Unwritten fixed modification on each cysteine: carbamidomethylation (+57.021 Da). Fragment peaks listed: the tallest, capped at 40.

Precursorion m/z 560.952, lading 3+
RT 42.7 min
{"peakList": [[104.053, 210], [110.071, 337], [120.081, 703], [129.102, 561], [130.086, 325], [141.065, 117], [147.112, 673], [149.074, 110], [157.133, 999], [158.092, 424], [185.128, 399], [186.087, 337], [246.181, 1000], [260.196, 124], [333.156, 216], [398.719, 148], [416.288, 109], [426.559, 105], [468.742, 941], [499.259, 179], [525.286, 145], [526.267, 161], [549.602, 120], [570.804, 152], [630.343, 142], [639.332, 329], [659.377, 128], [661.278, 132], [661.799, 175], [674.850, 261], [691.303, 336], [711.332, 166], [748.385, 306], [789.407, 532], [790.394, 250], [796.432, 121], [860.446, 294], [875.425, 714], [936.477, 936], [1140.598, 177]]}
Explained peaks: 147.112 -> y1+ +K; 260.196 -> y2+ +L; 416.288 -> y4+ +GV; 659.377 -> y6+ +QD; 796.432 -> y7+ +H; 398.719 -> y7++; 1140.598 -> y11+; 570.804 -> y11++; 639.332 -> y12++ +H; 674.850 -> y13++ +A; 748.385 -> y14++ +F; 499.259 -> y14+++; 186.087 -> b2+ +NA; 333.156 -> b3+ +F; 661.799 -> b13++; 711.332 -> b14++ +V; 129.102 -> y1-H2O+; 130.086 -> y1-NH3+; 158.092 -> a2+; 110.071 -> immonium H; 120.081 -> immonium F
Matches:
  NAFAHSSGIHQDGVLK [confident]
Modified residues: none | Explained intensity: 44% | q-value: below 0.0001 | Neutral mass: 1679.834 Da | Order not shown by the fragments: N1-A2, S6-I9, Q11-D12

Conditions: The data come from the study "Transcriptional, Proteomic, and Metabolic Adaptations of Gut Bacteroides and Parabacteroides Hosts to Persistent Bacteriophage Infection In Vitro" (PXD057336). Digestion of the proteins employed trypsin. The peptide ions were fragmented by HCD; the mass spectrometer was Orbitrap Exploris 480.